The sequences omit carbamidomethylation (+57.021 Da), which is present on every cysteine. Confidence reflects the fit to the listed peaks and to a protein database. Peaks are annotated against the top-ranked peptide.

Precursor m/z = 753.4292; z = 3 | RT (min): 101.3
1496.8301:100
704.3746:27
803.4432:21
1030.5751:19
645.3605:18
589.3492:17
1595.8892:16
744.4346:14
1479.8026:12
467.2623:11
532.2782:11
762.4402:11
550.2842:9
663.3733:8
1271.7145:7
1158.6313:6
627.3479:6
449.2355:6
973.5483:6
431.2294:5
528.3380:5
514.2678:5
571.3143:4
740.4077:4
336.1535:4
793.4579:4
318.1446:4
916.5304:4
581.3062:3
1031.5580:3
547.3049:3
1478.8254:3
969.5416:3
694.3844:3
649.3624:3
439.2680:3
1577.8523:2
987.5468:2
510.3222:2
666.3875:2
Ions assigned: b3-H2O+ 318.1446, b3+ 336.1535, b4-H2O+ 431.2294, b4+ 449.2355, internal PQLQ 467.2623, b5-H2O+ 532.2782, b5+ 550.2842, y11-NH3++ 571.3143, internal PQLQGG 581.3062, y5+ 589.3492, y12-H2O++ 627.3479, b6-H2O+ 645.3605, b6+ 663.3733, y6+ 704.3746, y14-NH3++ 740.4077, b7-H2O+ 744.4346, b7+ 762.4402, y7+ 803.4432, y8+ 916.5304, b9-H2O+ 969.5416, y9+ 973.5483, b9+ 987.5468, y10+ 1030.5751, y11+ 1158.6313, y12+ 1271.7145, y14-H2O+ 1478.8254, y14-NH3+ 1479.8026, y14+ 1496.8301, y15+ 1595.8892
Possible sequences:
  AYTLTLVPQLQGGLVDGMILR [0.99]
Mods: none | Precursor error: +6.8 ppm | Matched intensity: 91% | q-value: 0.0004 | Source protein: Tail fiber protein (A0A6M4B7C7) | Location: 279-299 | Observed mass: 2257.266 Da | Termini: one end was not made by the enzyme

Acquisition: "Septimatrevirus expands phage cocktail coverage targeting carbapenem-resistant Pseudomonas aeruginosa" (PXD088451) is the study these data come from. The sample was digested using trypsin. What were the spectra measured on? timsTOF HT.